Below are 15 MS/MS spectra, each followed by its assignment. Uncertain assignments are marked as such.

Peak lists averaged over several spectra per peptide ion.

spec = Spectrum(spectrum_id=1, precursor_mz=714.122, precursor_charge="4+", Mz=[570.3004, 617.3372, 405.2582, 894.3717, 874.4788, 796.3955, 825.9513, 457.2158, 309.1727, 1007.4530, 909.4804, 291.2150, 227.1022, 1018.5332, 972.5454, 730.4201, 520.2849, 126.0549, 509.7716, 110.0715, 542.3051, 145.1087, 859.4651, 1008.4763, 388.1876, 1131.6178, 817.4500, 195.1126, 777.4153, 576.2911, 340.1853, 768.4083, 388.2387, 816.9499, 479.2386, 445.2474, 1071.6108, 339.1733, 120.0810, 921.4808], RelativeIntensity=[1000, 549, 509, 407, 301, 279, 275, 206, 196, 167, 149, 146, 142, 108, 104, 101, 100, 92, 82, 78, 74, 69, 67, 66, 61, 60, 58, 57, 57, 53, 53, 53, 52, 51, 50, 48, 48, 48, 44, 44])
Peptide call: [iTRAQ4plex]-ENS[Phospho]LPEIVPPPFHTVLELPDNK[iTRAQ4plex] 99%
From protein: Rho GTPase-activating protein 31 (Arhgap31, A6X8Z5)
Marked peaks:
y1: 291.2150
y2: 405.2582
y3: 520.2849
y4: 617.3372
y4 2+: 309.1727
y5: 730.4201
y6: 859.4651
y7: 972.5454
y8: 1071.6108
y12 2+: 777.4153
y13 2+: 825.9513
y14 2+: 874.4788
b6: 894.3717
b7: 1007.4530
y13-H2O 2+: 816.9499
b3-H3PO4: 457.2158
b4-H3PO4: 570.3004
b6-H3PO4: 796.3955
b7-H3PO4: 909.4804
internal-PP: 195.1126
internal-PE: 227.1022
internal-LPE: 340.1853
internal-PPFH: 479.2386
internal-PPPFH: 576.2911
imm H: 110.0715
imm F: 120.0810
intact tag: 145.1087
y13-H2O 2+ M+1: 817.4500

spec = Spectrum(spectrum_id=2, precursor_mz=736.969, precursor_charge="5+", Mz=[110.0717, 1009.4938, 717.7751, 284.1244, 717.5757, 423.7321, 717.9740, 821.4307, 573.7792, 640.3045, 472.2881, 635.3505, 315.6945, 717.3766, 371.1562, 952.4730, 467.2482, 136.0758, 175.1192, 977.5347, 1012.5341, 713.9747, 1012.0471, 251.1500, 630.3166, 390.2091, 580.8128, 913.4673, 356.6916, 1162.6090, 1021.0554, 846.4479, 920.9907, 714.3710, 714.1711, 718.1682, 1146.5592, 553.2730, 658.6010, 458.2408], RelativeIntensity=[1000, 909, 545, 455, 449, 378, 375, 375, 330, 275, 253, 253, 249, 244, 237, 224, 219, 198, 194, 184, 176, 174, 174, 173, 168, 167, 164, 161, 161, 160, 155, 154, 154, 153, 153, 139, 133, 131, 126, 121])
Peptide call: [iTRAQ4plex]-K[iTRAQ4plex]SGS[Phospho]TDSLNPRPQTTISPADLHGMWYPTVR 40%; else [iTRAQ4plex]-K[iTRAQ4plex]S[Phospho]GSTDSLNPRPQTTISPADLHGMWYPTVR 40%; else [iTRAQ4plex]-K[iTRAQ4plex]SGST[Phospho]DSLNPRPQTTISPADLHGMWYPTVR 5%; else [iTRAQ4plex]-K[iTRAQ4plex]SGSTDS[Phospho]LNPRPQTTISPADLHGMWYPTVR 5%
From protein: Conserved oligomeric Golgi complex subunit 3 (Cog3, Q8CI04)
Marked peaks for the leading candidate:
y1: 175.1192
y4: 472.2881
y5: 635.3505
y6: 821.4307
y7: 952.4730
y8: 1009.4938
y9: 1146.5592
y9 2+: 573.7792
y10 2+: 630.3166
b4-H3PO4 2+: 315.6945
b6-H3PO4 2+: 423.7321
b7-H3PO4 2+: 467.2482
b9-H3PO4 2+: 580.8128
b15-H3PO4 2+: 920.9907
b16-H3PO4 2+: 977.5347
b17-H3PO4 2+: 1021.0554
b20-H3PO4 2+: 1162.6090
precursor-H3PO4 5+: 717.3766
internal-LH: 251.1500
internal-PAD: 284.1244
internal-SPAD: 371.1562
imm H: 110.0717
imm Y: 136.0758
precursor-H3PO4 5+ M+1: 717.5757
precursor-H3PO4 5+ M+2: 717.7751
precursor-H3PO4 5+ M+3: 717.9740

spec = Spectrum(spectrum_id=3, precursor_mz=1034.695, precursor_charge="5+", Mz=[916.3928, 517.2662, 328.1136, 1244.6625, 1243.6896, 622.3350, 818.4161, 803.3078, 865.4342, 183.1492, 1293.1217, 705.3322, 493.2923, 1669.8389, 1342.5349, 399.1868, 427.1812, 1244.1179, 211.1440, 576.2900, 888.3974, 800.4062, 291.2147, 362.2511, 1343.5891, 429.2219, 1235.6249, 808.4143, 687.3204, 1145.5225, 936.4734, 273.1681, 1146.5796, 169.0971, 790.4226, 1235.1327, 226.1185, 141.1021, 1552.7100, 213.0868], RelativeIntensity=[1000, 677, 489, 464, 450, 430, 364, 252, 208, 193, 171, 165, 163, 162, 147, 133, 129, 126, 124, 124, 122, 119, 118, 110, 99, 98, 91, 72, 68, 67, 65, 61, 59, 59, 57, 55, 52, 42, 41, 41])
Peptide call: [iTRAQ4plex]-GAVS[Phospho]PGTLTAS[Phospho]GVVSGPAAAPAAQHLRQSS[Phospho]FEIPDDVPLPAGWEMAK[iTRAQ4plex] 10%; else [iTRAQ4plex]-GAVS[Phospho]PGTLTAS[Phospho]GVVSGPAAAPAAQHLRQS[Phospho]SFEIPDDVPLPAGWEMAK[iTRAQ4plex] 10%; else [iTRAQ4plex]-GAVS[Phospho]PGTLTAS[Phospho]GVVS[Phospho]GPAAAPAAQHLRQSSFEIPDDVPLPAGWEMAK[iTRAQ4plex] 5%; else [iTRAQ4plex]-GAVS[Phospho]PGTLTASGVVSGPAAAPAAQHLRQS[Phospho]S[Phospho]FEIPDDVPLPAGWEMAK[iTRAQ4plex] 5%; else other 70%
Marked peaks for the leading candidate:
y1: 291.2147
y2: 362.2511
y3: 493.2923
y4: 622.3350
y5: 808.4143
y6: 865.4342
y7: 936.4734
y8 2+: 517.2662
y14: 1669.8389
b2: 273.1681
precursor 4+: 1293.1217
internal-GPA: 226.1185
internal-PDD: 328.1136
internal-PDDV: 427.1812

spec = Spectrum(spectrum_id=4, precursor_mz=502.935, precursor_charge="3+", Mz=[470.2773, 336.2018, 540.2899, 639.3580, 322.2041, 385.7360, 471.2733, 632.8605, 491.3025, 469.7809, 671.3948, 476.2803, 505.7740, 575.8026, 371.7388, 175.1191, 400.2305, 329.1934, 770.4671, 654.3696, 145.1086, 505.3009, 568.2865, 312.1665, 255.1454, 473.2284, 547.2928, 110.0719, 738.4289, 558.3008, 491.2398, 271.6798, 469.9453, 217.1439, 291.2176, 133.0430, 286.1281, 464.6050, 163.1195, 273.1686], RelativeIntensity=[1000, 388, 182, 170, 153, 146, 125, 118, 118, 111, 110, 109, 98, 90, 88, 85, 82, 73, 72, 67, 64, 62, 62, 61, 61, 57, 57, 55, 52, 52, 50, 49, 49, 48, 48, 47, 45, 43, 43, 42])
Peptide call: [iTRAQ4plex]-LRQEVVS[Phospho]AAGPR 99%
From protein: Inactive rhomboid protein 1 (Rhbdf1, Q6PIX5)
Marked peaks:
y1: 175.1191
y3: 329.1934
y4: 400.2305
b3 2+: 271.6798
b4: 671.3948
b4 2+: 336.2018
b5: 770.4671
b5 2+: 385.7360
y2-NH3: 255.1454
y3-NH3: 312.1665
y6-H3PO4: 540.2899
y7-H3PO4: 639.3580
y8-H3PO4: 738.4289
b4-NH3: 654.3696
b7-H3PO4 2+: 469.7809
b8-H3PO4 2+: 505.3009
precursor-H3PO4 3+: 470.2773
intact tag: 145.1086

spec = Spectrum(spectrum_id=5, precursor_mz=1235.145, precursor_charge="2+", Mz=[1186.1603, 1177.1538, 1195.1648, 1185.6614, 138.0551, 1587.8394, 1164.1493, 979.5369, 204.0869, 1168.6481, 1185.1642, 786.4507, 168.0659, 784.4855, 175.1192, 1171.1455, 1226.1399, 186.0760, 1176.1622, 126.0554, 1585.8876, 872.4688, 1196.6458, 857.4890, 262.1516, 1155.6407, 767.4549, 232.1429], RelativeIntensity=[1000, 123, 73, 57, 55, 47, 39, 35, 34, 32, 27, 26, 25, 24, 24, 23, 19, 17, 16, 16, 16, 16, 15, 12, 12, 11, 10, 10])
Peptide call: [iTRAQ4plex]-SIS[Phospho]LTRPGSSTLTSAPNSILSR 60%; else [iTRAQ4plex]-SISLT[Phospho]RPGSSTLTSAPNSILSR 20%; else [iTRAQ4plex]-S[Phospho]ISLTRPGSSTLTSAPNSILSR 10%; else other 10%
From protein: Pleckstrin homology domain-containing family A member 2 (Plekha2, Q9ERS5)
Marked peaks for the leading candidate:
y1: 175.1192
y2: 262.1516
y7: 786.4507
y8: 857.4890
y16: 1587.8394
y17 2+: 872.4688
b1: 232.1429
b6-H3PO4: 784.4855
b15-H3PO4: 1585.8876
precursor-H3PO4 2+: 1186.1603
precursor-H2O 2+: 1226.1399

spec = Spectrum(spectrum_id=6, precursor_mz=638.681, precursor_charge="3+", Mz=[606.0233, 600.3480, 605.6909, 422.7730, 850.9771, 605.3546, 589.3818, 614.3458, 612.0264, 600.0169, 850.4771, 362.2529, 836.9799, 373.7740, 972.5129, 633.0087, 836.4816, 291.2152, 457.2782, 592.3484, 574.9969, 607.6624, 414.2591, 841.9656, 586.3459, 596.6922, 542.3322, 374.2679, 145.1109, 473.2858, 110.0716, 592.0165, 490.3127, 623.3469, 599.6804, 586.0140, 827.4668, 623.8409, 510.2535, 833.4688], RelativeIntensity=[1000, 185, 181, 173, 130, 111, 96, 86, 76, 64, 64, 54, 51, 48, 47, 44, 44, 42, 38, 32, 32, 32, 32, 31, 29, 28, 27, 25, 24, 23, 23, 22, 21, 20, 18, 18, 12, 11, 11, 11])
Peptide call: [iTRAQ4plex]-RRK[iTRAQ4plex]DS[Phospho]AQDVQAK[iTRAQ4plex] 99%
From protein: Protein flightless-1 homolog (Flii, Q9JJ28)
Marked peaks:
y1: 291.2152
y2: 362.2529
y3: 490.3127
y4: 589.3818
b4 2+: 422.7730
y3-NH3: 473.2858
b4-NH3 2+: 414.2591
b8-H3PO4 2+: 614.3458
precursor-H3PO4 3+: 606.0233
precursor-NH3 3+: 633.0087
intact tag: 145.1109

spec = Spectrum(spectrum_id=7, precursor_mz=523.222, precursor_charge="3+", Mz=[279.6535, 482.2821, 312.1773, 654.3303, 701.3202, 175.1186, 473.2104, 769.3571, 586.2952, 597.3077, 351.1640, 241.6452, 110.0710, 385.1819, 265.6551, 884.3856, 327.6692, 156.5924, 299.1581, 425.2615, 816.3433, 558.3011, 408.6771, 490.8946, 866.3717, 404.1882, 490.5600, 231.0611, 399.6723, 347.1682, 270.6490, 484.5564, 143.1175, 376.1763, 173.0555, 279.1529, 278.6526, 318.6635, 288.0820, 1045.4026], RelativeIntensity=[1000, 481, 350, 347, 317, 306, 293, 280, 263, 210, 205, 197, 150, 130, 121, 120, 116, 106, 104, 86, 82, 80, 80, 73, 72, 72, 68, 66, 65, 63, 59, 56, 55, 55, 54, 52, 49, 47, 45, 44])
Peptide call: [iTRAQ4plex]-SDGS[Phospho]LDDGDGIHR 98%
From protein: Serine incorporator 1 (Serinc1, Q9QZI8)
Marked peaks:
y1: 175.1186
y2: 312.1773
y2 2+: 156.5924
y3: 425.2615
y4: 482.2821
y4 2+: 241.6452
y5: 597.3077
y5 2+: 299.1581
y6: 654.3303
y6 2+: 327.6692
y7: 769.3571
y7 2+: 385.1819
y8: 884.3856
b2: 347.1682
b3: 404.1882
y6-H2O 2+: 318.6635
y7-H2O 2+: 376.1763
y8-H2O: 866.3717
b4-H3PO4: 473.2104
b5-H3PO4: 586.2952
b6-H3PO4: 701.3202
b7-H3PO4: 816.3433
precursor-H3PO4 3+: 490.5600
internal-DG: 173.0555
internal-DD: 231.0611
internal-DDG: 288.0820
imm H: 110.0710
precursor-H3PO4 3+ M+1: 490.8946

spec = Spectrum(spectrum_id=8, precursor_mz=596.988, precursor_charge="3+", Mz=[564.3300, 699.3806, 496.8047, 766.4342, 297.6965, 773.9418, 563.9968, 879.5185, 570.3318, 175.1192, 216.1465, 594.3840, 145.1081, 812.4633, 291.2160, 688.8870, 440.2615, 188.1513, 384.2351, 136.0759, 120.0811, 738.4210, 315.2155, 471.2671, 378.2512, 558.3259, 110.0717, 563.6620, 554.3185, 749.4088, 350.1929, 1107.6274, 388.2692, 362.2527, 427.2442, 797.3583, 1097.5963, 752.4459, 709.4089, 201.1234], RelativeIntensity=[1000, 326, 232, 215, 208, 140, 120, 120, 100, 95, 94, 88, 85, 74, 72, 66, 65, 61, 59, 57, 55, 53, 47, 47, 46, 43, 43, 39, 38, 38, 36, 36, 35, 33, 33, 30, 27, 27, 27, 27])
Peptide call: [iTRAQ4plex]-AVS[Phospho]SLDILGDFK[iTRAQ4plex]R 80%; else [iTRAQ4plex]-AVSS[Phospho]LDILGDFK[iTRAQ4plex]R 15%
From protein: Protein Shroom4 (Shroom4, Q1W617)
Marked peaks for the leading candidate:
y1: 175.1192
y3: 594.3840
y3 2+: 297.6965
y4: 709.4089
y5: 766.4342
y6: 879.5185
y6 2+: 440.2615
y7 2+: 496.8047
y8: 1107.6274
y8 2+: 554.3185
b1: 216.1465
b2: 315.2155
b6: 797.3583
y5-NH3: 749.4088
y11-H3PO4 2+: 688.8870
y12-H3PO4 2+: 738.4210
b3-H3PO4: 384.2351
b4-H3PO4: 471.2671
b6-H3PO4: 699.3806
b7-H3PO4: 812.4633
b10-H3PO4: 1097.5963
a1: 188.1513
precursor-H3PO4 3+: 564.3300
internal-SL: 201.1234
imm F: 120.0811
intact tag: 145.1081

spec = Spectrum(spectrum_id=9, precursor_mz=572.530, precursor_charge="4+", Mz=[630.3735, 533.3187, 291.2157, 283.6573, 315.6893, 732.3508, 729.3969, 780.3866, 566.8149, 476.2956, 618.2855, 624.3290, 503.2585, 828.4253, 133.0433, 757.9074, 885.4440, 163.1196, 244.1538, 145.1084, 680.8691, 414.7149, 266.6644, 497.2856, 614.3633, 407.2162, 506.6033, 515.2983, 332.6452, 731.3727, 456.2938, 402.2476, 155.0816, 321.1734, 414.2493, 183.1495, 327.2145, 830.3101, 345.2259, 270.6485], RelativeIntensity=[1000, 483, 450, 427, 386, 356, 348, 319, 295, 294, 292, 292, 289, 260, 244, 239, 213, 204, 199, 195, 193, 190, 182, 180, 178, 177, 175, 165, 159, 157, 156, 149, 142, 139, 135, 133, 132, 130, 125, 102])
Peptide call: [iTRAQ4plex]-SIS[Phospho]TC[Carbamidomethyl]GPLDK[iTRAQ4plex]DDPGGQK[iTRAQ4plex] 75%; else [iTRAQ4plex]-S[Phospho]ISTC[Carbamidomethyl]GPLDK[iTRAQ4plex]DDPGGQK[iTRAQ4plex] 15%; else [iTRAQ4plex]-SIST[Phospho]C[Carbamidomethyl]GPLDK[iTRAQ4plex]DDPGGQK[iTRAQ4plex] 5%
Marked peaks for the leading candidate:
y1: 291.2157
y3: 476.2956
y4: 533.3187
y5: 630.3735
y5 2+: 315.6893
y8 2+: 566.8149
y9 2+: 624.3290
y10 2+: 680.8691
y11 2+: 729.3969
y12 2+: 757.9074
b2: 345.2259
y2-NH3: 402.2476
b2-H2O: 327.2145
b3-H3PO4: 414.2493
b4-H3PO4: 515.2983
b6-H3PO4: 732.3508
b12-H3PO4 2+: 780.3866
internal-GP: 155.0816
internal-DK[iTRAQ4plex]D: 503.2585
internal-DK[iTRAQ4plex]DD: 618.2855
internal-PLDK[iTRAQ4plex]DD: 828.4253
imm C(cam): 133.0433
intact tag: 145.1084

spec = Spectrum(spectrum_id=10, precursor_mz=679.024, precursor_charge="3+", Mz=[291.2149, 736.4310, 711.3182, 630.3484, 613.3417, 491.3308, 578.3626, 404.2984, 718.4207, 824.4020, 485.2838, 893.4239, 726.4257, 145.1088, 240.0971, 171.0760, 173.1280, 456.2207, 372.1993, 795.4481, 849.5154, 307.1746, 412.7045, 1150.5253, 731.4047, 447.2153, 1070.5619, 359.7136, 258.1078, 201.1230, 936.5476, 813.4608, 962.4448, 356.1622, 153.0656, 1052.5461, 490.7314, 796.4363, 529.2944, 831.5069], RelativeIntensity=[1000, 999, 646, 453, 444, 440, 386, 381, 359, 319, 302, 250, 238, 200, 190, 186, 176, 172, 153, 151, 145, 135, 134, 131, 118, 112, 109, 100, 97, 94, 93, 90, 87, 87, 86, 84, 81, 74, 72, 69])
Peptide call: [iTRAQ4plex]-TGS[Phospho]LQLSSTSIGTSSLK[iTRAQ4plex] 85%; else [iTRAQ4plex]-T[Phospho]GSLQLSSTSIGTSSLK[iTRAQ4plex] 15%
From protein: Cordon-bleu protein-like 1 (Cobll1, Q3UMF0)
Marked peaks for the leading candidate:
y1: 291.2149
y2: 404.2984
y3: 491.3308
y4: 578.3626
y6: 736.4310
y7: 849.5154
y8: 936.5476
b5: 711.3182
b6: 824.4020
y6-H2O: 718.4207
y6-H2O 2+: 359.7136
y7-H2O: 831.5069
b3-H3PO4: 372.1993
b4-H3PO4: 485.2838
b5-H3PO4: 613.3417
b6-H3PO4: 726.4257
b7-H3PO4: 813.4608
b7-H2O: 893.4239
internal-LS-CO: 173.1280
internal-LS: 201.1230
intact tag: 145.1088

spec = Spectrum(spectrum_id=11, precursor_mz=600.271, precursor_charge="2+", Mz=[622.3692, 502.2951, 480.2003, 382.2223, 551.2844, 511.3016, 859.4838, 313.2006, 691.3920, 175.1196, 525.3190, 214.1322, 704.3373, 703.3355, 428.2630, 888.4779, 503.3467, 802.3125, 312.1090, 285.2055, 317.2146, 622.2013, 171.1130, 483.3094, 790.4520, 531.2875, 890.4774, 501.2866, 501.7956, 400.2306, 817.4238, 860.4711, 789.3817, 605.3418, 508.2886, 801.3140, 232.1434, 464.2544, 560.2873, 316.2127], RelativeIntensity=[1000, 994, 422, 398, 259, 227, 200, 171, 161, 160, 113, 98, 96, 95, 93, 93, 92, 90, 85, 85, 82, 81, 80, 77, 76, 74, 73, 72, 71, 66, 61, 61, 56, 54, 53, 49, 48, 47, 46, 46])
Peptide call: [iTRAQ4plex]-S[Phospho]VS[Phospho]PPVPGR 99%
From protein: Hepatic and glial cell adhesion molecule (Hepacam, Q640R3)
Marked peaks:
y1: 175.1196
y2: 232.1434
y4: 428.2630
y5: 525.3190
y6: 622.3692
b1: 312.1090
y2-H2O: 214.1322
y5-NH3: 508.2886
y6-NH3: 605.3418
y7-H3PO4: 691.3920
b2-H3PO4: 313.2006
b3-H3PO4: 480.2003
precursor-H3PO4 2+: 551.2844

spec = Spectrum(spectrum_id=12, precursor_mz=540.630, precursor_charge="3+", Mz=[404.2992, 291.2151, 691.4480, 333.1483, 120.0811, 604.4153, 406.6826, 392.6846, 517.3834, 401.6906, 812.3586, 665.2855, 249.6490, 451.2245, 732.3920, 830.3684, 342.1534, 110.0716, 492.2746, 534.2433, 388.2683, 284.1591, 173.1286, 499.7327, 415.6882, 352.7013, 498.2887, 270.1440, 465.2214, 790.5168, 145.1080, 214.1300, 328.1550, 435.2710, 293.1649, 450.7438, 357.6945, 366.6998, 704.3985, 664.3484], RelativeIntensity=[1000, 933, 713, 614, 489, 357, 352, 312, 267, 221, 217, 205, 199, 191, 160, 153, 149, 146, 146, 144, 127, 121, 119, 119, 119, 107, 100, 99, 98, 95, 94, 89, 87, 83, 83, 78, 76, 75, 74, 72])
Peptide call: [iTRAQ4plex]-RGS[Phospho]ASFVSSLLK[iTRAQ4plex] 99%
From protein: CDKN2A-interacting protein (Cdkn2aip, Q8BI72)
Marked peaks:
y1: 291.2151
y2: 404.2992
y3: 517.3834
y4: 604.4153
y5: 691.4480
y6: 790.5168
b5 2+: 342.1534
b6: 830.3684
b6 2+: 415.6882
b7 2+: 465.2214
b3-H3PO4 2+: 214.1300
b4-H3PO4: 498.2887
b4-H3PO4 2+: 249.6490
b5-H2O: 665.2855
b5-H3PO4 2+: 293.1649
b5-H2O 2+: 333.1483
b6-H3PO4: 732.3920
b6-H2O: 812.3586
b6-H3PO4 2+: 366.6998
b6-H2O 2+: 406.6826
b8-H2O 2+: 499.7327
imm F: 120.0811
intact tag: 145.1080

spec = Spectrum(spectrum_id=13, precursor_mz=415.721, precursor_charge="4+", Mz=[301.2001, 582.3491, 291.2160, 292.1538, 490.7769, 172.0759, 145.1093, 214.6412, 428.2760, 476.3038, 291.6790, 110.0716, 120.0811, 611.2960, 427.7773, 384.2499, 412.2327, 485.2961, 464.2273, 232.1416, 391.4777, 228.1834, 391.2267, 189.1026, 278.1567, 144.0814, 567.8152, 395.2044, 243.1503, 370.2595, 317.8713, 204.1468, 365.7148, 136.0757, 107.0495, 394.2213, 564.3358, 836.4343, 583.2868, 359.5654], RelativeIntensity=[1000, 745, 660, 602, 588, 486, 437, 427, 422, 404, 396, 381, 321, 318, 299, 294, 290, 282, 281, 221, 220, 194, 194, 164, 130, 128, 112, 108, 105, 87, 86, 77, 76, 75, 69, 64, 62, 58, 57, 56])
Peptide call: [iTRAQ4plex]-SYS[Phospho]FPK[iTRAQ4plex]PGHK[iTRAQ4plex] 98%
From protein: Tyrosine-protein kinase SYK (Syk, P48025)
Marked peaks:
y1: 291.2160
y2: 428.2760
y2 2+: 214.6412
y3: 485.2961
y3 2+: 243.1503
y4: 582.3491
y4 2+: 291.6790
y5 2+: 427.7773
y6 2+: 476.3038
y6 3+: 317.8713
b1: 232.1416
b2: 395.2044
y4-H2O: 564.3358
b3-H3PO4: 464.2273
b4-H3PO4: 611.2960
b6-H3PO4 2+: 490.7769
b8-H3PO4 2+: 567.8152
a1: 204.1468
precursor-H3PO4 4+: 391.2267
internal-PK[iTRAQ4plex]: 370.2595
imm H: 110.0716
imm F: 120.0811
imm Y: 136.0757
intact tag: 145.1093
precursor-H3PO4 4+ M+1: 391.4777

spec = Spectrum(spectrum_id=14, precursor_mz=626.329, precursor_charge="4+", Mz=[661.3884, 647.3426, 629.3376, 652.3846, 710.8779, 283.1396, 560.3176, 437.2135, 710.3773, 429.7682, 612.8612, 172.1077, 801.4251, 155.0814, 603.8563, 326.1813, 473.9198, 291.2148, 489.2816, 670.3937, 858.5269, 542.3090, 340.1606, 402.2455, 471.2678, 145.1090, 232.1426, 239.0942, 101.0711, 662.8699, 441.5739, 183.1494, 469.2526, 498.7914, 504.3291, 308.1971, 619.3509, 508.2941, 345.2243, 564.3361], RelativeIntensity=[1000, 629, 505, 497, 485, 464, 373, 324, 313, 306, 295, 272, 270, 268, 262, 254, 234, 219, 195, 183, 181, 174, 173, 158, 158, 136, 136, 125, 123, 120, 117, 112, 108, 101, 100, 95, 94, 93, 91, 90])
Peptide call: [iTRAQ4plex]-SIGSASPGPGQPPLSS[Phospho]PTRGGVK[iTRAQ4plex] 70%; else [iTRAQ4plex]-SIGSASPGPGQPPLS[Phospho]SPTRGGVK[iTRAQ4plex] 25%
From protein: Palmitoyltransferase ZDHHC5 (Zdhhc5, Q8VDZ4)
Marked peaks for the leading candidate:
y1: 291.2148
y4: 504.3291
y7: 858.5269
y7 2+: 429.7682
y11 3+: 441.5739
y12 2+: 710.3773
y12 3+: 473.9198
b1: 232.1426
b2: 345.2243
b3: 402.2455
b4: 489.2816
b5: 560.3176
b6: 647.3426
b8: 801.4251
y10-H3PO4 2+: 564.3361
y11-H3PO4 2+: 612.8612
y12-H3PO4 2+: 661.3884
b4-H2O: 471.2678
b5-H2O: 542.3090
b6-H2O: 629.3376
a6: 619.3509
internal-PG: 155.0814
internal-PGQ: 283.1396
internal-PPL: 308.1971
internal-GPGQ: 340.1606
internal-PGPGQ: 437.2135
internal-PTRGG: 469.2526
imm Q: 101.0711
intact tag: 145.1090
y12 2+ M+1: 710.8779

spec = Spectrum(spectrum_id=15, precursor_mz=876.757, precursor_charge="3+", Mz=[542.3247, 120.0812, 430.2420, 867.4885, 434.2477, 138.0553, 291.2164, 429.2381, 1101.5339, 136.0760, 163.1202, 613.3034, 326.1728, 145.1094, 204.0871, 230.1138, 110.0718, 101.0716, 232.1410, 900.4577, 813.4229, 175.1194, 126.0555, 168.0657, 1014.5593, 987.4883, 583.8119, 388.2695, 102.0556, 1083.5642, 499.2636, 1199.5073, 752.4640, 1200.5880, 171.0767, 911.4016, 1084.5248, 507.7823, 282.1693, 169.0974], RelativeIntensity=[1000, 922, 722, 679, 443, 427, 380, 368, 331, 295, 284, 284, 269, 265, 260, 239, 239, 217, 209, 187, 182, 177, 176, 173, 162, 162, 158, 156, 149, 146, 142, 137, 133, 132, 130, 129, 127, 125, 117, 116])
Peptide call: [iTRAQ4plex]-HFLPLDFSTQVNSSSLNS[Phospho]PTGR 98%
From protein: Retinoic acid receptor RXR-alpha (Rxra, P28700)
Marked peaks:
y1: 175.1194
y2: 232.1410
y4: 430.2420
y8: 911.4016
y11: 1199.5073
b1: 282.1693
b2: 429.2381
b3: 542.3247
b5: 752.4640
b6: 867.4885
b6 2+: 434.2477
b7: 1014.5593
b7 2+: 507.7823
y5-H3PO4: 499.2636
y6-H3PO4: 613.3034
y8-H3PO4: 813.4229
y9-H3PO4: 900.4577
y10-H3PO4: 987.4883
y11-H3PO4: 1101.5339
internal-TQ: 230.1138
internal-PLD: 326.1728
imm Q: 101.0716
imm H: 110.0718
imm F: 120.0812
intact tag: 145.1094

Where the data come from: The origin of the sample is Mus musculus. The method of fragmentation was HCD.